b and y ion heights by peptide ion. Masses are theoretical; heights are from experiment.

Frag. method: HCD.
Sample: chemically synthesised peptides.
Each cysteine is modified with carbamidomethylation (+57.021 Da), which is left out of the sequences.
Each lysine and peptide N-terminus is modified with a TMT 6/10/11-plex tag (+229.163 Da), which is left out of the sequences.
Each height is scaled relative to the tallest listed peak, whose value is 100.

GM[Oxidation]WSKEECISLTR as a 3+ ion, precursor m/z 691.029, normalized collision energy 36
1451.773   3.7 (y10); 1007.483   14.8 (y8); 948.984   11.1 (b12^2); 878.440   25.9 (y7)
841.918   14.8 (b10^2); 819.430   25.9 (y11^2); 798.402   7.4 (b9^2); 749.397   29.6 (y6)
741.860   14.8 (b8^2); 726.390   22.2 (y10^2); 682.874   25.9 (y9^2); 661.844   14.8 (b7^2)
597.323   7.4 (b6^2); 589.367   11.1 (y5); 532.802   3.7 (b5^2); 476.283   14.8 (y4)
434.227   3.7 (b2); 389.251   7.4 (y3); 287.192   18.5 (b1); 276.167   11.1 (y2)
175.119   100.0 (y1)

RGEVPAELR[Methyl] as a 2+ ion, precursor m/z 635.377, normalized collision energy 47
968.536   5.0 (b7); 884.484   3.0 (y8); 839.494   2.0 (b6); 698.420   2.0 (y6)
671.404   3.0 (b4); 599.351   3.0 (y5); 572.335   6.0 (b3); 484.772   4.0 (b7^2)
420.250   5.0 (b6^2); 386.271   4.0 (b1); 384.732   5.0 (b5^2); 302.219   20.0 (y2)
189.135   100.0 (y1)

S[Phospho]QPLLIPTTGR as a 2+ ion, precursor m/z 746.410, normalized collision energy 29
1095.652   23.0 (y10); 967.594   55.0 (y9); 961.532   32.0 (b6); 870.541   3.0 (y8)
848.448   18.0 (b5); 757.457   12.0 (y7); 735.364   9.0 (b4); 644.373   25.0 (y6)
531.289   100.0 (y5); 525.227   14.0 (b2); 484.300   2.0 (y9^2); 434.236   3.0 (y4)
397.169   51.0 (b1); 333.188   6.0 (y3); 232.140   7.0 (y2); 175.119   13.0 (y1)

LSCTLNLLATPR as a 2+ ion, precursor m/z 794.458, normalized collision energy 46
1245.662   12.0 (y11); 1215.697   2.0 (b9); 1158.630   6.0 (y10); 1144.660   4.0 (b8)
1031.576   23.0 (b7); 998.599   6.0 (y9); 918.492   100.0 (b6); 897.552   6.0 (y8)
804.449   47.0 (b5); 784.468   6.0 (y7); 691.365   71.0 (b4); 590.317   32.0 (b3)
557.341   10.0 (y5); 444.257   15.0 (y4); 430.286   24.0 (b2); 373.219   8.0 (y3)
343.254   65.0 (b1); 272.172   52.0 (y2); 175.119   39.0 (y1)

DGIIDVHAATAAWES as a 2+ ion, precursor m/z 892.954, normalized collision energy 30
1364.737   2.0 (b12); 1293.700   1.0 (b11); 1222.663   2.0 (b10); 1121.615   5.0 (b9)
1050.578   8.0 (b8); 1042.495   3.0 (y10); 979.541   12.0 (b7); 943.427   2.0 (y9)
842.482   26.0 (b6); 840.433   32.0 (b14^2); 775.912   15.0 (b13^2); 743.414   46.0 (b5)
682.872   100.0 (b12^2); 664.294   1.0 (y6); 647.354   45.0 (b11^2); 628.387   5.0 (b4)
611.835   45.0 (b10^2); 561.311   56.0 (b9^2); 525.793   57.0 (b8^2); 515.303   6.0 (b3)
492.209   1.0 (y4); 490.274   41.0 (b7^2); 421.172   5.0 (y3); 402.219   2.0 (b2)
345.197   5.0 (b1); 235.092   1.0 (y2)

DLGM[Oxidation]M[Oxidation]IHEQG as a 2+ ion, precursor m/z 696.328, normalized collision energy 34
1059.516   4.2 (b7); 922.458   43.1 (b6); 809.373   47.2 (b5); 730.319   2.8 (y6)
662.338   58.3 (b4); 658.812   19.4 (b9^2); 594.783   76.4 (b8^2); 583.283   9.7 (y5)
530.262   76.4 (b7^2); 515.303   33.3 (b3); 470.199   100.0 (y4); 458.281   19.4 (b2)
345.197   52.8 (b1); 333.140   15.3 (y3); 204.098   12.5 (y2)